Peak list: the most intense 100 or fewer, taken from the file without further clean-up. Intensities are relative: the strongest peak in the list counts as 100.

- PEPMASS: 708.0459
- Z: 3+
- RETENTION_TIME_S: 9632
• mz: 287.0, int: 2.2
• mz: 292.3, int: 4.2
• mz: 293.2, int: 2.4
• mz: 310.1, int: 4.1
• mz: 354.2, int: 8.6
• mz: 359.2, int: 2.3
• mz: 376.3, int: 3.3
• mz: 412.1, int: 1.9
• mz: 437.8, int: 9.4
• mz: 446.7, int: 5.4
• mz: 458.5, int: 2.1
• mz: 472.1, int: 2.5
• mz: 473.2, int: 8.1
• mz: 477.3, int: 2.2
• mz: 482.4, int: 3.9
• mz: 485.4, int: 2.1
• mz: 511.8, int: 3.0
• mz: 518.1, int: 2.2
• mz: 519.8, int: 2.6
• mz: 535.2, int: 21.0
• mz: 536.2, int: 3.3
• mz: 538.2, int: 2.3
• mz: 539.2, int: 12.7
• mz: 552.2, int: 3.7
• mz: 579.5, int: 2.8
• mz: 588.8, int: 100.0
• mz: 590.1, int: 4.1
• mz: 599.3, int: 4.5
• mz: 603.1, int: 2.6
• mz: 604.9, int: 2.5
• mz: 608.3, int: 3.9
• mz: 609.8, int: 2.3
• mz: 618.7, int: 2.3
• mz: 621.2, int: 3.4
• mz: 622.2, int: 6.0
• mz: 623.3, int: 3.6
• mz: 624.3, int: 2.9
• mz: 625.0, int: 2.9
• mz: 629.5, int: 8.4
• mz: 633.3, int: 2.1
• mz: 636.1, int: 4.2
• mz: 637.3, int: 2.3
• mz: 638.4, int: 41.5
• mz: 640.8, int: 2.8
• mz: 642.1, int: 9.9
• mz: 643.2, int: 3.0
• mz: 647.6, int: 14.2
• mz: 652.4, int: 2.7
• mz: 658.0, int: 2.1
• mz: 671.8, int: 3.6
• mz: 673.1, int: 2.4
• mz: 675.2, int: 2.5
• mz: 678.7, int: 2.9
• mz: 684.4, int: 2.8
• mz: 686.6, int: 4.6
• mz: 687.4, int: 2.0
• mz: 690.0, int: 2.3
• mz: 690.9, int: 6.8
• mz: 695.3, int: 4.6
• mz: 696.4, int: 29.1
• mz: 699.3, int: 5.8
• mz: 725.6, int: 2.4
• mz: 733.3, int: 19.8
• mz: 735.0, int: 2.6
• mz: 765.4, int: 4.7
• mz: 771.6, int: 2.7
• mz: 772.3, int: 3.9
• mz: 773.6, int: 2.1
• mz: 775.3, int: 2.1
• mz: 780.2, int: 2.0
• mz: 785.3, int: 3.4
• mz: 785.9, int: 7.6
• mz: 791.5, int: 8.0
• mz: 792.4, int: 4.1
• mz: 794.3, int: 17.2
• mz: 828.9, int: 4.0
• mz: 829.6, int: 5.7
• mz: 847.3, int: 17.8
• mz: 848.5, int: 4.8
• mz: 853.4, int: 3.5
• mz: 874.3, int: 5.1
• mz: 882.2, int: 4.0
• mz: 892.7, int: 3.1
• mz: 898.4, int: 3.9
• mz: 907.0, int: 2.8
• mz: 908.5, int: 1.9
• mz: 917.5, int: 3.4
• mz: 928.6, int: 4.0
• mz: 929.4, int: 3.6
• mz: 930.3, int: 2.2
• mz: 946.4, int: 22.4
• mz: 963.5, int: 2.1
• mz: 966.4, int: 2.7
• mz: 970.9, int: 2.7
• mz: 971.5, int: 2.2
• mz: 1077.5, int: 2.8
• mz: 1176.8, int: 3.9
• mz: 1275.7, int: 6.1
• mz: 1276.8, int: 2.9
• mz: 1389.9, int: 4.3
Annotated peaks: 310.1 is y2+ +QY | 535.2 is y4+ +PQ | 733.3 is y6+ +PT | 847.3 is y7+ +N | 946.4 is y8+ +V | 791.5 is b5+ | 963.5 is b7+ +TA | 1077.5 is b8+ +N | 539.2 is b8++ | 588.8 is b9++ +V | 1275.7 is b10+ +V | 638.4 is b10++ | 794.3 is b13++ +NPT | 629.5 is b10-H2O++ | 536.2 is y4+ 13C | 792.4 is b5+ 13C | 848.5 is y7+ 13C | 1276.8 is b10+ 13C
Peptide: [TMT6plex]-MFLGITANVVNPTPQQY [secure]
PTMs: a TMT 6/10/11-plex tag on the N-terminus
Theoretical neutral mass: 2121.1132 Da
Mass error: +1.3 ppm
Matched intensity: 48%
Bonds covered: 8 of 16
Protein match: Trafficking protein particle complex subunit (PAPYR_7295, A0ABQ8UDG2)
Residues whose order the peaks leave open: M1-I5, T6-A7, P12-T13, P14-Q15, Q16-Y17

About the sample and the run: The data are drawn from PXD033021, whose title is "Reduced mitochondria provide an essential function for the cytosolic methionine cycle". The sample material stems from Paratrimastix pyriformis. The proteins were cleaved with trypsin. The instrument was Orbitrap Fusion, and the fragmentation method was CID. MS2 resolution: low (0.5 m/z tolerance).